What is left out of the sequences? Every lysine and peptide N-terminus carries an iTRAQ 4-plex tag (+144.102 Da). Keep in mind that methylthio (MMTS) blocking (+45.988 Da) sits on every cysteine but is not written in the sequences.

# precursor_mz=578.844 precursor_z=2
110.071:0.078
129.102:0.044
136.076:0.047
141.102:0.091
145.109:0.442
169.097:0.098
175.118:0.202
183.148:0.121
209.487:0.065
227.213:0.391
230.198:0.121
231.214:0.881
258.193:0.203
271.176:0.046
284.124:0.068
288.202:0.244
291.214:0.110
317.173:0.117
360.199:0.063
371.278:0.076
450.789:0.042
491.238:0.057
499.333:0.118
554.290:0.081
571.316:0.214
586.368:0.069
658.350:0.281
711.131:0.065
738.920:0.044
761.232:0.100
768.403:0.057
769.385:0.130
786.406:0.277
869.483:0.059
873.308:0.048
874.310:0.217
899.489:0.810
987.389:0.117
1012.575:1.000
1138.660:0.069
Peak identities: y1 +R at 175.12, y2 +L at 288.20, y5 +PGE at 571.32, y6 +S at 658.35, y7 +Q at 786.41, y8 +L at 899.49, b1 +L at 258.19, b2 +L at 371.28, b3 +Q at 499.33, b4 +S at 586.37, b7 +PGE at 869.48, y2-17 at 271.18, y5-17 at 554.29, y7-18 at 768.40, y7-17 at 769.39, a1 at 230.20, internal PGE at 284.12, whole tag at 145.11
Proposed sequence: LLQSPGELR (0.99)
PTMs: only the fixed ones; Chemical formula: C48[13C]3H89N14[15N]O15; Share of listed intensity explained: 48%; Bonds covered: 6 of 8; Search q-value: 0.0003; Observed mass: 1155.673 Da

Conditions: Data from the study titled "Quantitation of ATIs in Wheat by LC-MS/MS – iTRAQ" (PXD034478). Organisms in this study: Triticum aestivum and Triticum turgidum subsp. durum. Recorded for this sample: material: wholemeal flour (grain); extract: total extractable protein (50% 1-propanol, Tris-HCl, DTT), tryptic peptides; itraq mix: control cultivar (114, 116) and ATI-silenced line (115, 117). Cleaved with trypsin. The instrument was Q Exactive HF.